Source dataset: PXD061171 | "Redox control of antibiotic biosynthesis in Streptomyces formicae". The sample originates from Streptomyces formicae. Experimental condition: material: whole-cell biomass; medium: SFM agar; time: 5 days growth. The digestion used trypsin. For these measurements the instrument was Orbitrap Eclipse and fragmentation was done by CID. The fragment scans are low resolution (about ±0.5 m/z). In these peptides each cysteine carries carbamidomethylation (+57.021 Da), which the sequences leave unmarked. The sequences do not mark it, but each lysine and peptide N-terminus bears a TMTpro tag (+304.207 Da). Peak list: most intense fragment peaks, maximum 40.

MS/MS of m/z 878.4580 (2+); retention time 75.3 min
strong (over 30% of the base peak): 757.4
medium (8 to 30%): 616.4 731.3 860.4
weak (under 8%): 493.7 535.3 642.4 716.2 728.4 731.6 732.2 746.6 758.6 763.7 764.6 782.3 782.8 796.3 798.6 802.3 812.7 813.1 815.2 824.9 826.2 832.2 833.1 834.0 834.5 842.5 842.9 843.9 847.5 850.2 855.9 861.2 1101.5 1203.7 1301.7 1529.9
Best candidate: DDAPVLADTVVEHA [probable]
Mods: only the fixed ones
Monoisotopic mass: 1754.9011 Da
Bond coverage: 6 of 13
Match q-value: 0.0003
Protein: Putative (R)-specific enoyl-CoA hydratase (KY5_2366c, A0A291Q7H6)
Protein's organism: Streptomyces formicae
Order taken from the database: D1-D2, A3-V5, L6-D8, T9-V10, V11-E12
Assigned peaks: 535.3 b2; 802.3 b5; 834.0 b13²⁺; 1101.5 b8; 1203.7 y12-H2O; 1301.7 b10; 1529.9 b12